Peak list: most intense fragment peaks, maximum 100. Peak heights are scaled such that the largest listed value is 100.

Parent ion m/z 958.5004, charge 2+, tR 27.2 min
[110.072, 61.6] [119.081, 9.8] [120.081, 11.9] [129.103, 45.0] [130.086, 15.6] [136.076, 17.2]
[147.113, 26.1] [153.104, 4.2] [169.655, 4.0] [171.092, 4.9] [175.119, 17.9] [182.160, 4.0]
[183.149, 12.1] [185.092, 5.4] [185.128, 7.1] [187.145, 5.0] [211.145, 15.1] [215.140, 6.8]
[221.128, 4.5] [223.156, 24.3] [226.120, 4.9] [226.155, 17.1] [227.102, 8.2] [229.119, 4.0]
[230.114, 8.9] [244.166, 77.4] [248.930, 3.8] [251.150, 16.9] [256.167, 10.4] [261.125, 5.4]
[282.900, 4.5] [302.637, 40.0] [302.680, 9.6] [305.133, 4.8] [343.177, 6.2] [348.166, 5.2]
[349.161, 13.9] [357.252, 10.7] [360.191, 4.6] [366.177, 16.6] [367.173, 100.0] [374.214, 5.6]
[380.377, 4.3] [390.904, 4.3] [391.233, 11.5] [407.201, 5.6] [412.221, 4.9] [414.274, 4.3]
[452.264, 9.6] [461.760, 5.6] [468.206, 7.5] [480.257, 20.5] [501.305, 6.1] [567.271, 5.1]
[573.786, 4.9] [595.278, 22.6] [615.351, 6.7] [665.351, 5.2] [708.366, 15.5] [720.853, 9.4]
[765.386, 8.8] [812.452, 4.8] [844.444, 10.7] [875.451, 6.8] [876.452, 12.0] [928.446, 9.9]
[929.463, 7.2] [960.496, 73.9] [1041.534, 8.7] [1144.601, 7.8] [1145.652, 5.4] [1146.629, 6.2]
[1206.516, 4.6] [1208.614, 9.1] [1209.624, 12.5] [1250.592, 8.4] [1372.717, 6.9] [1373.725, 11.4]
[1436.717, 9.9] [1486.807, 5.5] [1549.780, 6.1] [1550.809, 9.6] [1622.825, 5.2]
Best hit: TQHIDLGYLLM(+15.99)NSGLPK
Conf.: secure
Mods: oxidation on M11; Calculated monoisotopic mass: 1914.9873 Da; Mass error: -0.6 ppm; Intensity explained: 60%; Bond coverage: 14 of 16; Source protein: glutamate synthase (ferredoxin) (LOC100827937, I1GRK9); Taxon: Brachypodium distachyon; Measured neutral mass: 1914.986 Da
Marked peaks: imm(H) = 110.072, y1-H2O = 129.103, y1-NH3 = 130.086, imm(Y) = 136.076, y1 = 147.113, int. LP-CO = 183.149, int. LP = 211.145, int. HI-CO = 223.156, y2-H2O = 226.155, int. ID = 229.119, b2 = 230.114, y2 = 244.166, int. HI = 251.150, int. LM(+15.99) = 261.125, b3-H2O = 349.161, y3 = 357.252, int. HID = 366.177, b3 = 367.173, y4 = 414.274, a4 = 452.264, b4 = 480.257, y5 = 501.305, b5 = 595.278, y6 = 615.351, b6 = 708.366, b7 = 765.386, y8 = 875.451, b16-H2O++ = 876.452, b8 = 928.446, b9 = 1041.534, y11 = 1208.614, y11 M+1 = 1209.624, y13 = 1436.717

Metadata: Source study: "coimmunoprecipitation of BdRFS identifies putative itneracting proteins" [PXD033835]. Species of origin: Brachypodium distachyon. Proteins were proteolysed with trypsin. Run on Q Exactive HF, fragmented with HCD.